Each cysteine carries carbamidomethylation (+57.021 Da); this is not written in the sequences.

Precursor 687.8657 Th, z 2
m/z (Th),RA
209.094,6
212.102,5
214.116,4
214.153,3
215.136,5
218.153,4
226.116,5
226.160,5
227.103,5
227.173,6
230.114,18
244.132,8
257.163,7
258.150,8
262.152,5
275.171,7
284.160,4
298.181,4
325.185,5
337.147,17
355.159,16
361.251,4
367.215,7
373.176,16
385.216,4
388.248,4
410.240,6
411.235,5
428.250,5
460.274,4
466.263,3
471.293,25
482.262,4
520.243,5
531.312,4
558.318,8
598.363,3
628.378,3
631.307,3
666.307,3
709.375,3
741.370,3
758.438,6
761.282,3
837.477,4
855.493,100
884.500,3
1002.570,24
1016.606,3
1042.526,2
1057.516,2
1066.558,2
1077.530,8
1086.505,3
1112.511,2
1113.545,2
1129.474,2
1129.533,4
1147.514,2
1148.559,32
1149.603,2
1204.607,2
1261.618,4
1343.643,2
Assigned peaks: 275.171 y2 +QK | 471.293 y4 +PV | 558.318 y5 +S | 758.438 y7 +SL | 855.493 y8 +P | 428.250 y8++ | 1002.570 y9 +F | 373.176 b3 +[Acetyl]-TTQ | 520.243 b4 +F | 257.163 y2-H2O | 258.150 y2-NH3 | 837.477 y8-H2O | 227.103 b2-H2O | 355.159 b3-H2O | 212.102 int(TQ-H2O) | 230.114 int(TQ) | 284.160 int(SPV) | 325.185 int(PVQ) | 482.262 int(PSLSP)
Proposed peptide: [Acetyl]-TTQFPSLSPVQK
ID confidence: 99%
Modified residues: acetylation on the N-terminus; Elemental formula: C62H99N15O20; Theoretical neutral mass: 1373.7191 Da; Cleavages seen: 6 of 11; Neutral mass: 1373.717 Da; Stretches of unproven order: T1-Q3, S6-L7, P9-V10, Q11-K12

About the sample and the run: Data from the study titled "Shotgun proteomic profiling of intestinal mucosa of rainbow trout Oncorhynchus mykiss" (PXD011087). Source organism: Oncorhynchus mykiss. Recorded for this sample: material: posterior intestinal mucosa; treatment: Yersinia ruckeri biotype 1 (CSF007-82) bath exposure; time: 3 days post exposure; extract: FASP tryptic digest. Proteolysis: trypsin. Instrument for these spectra: TripleTOF 5600.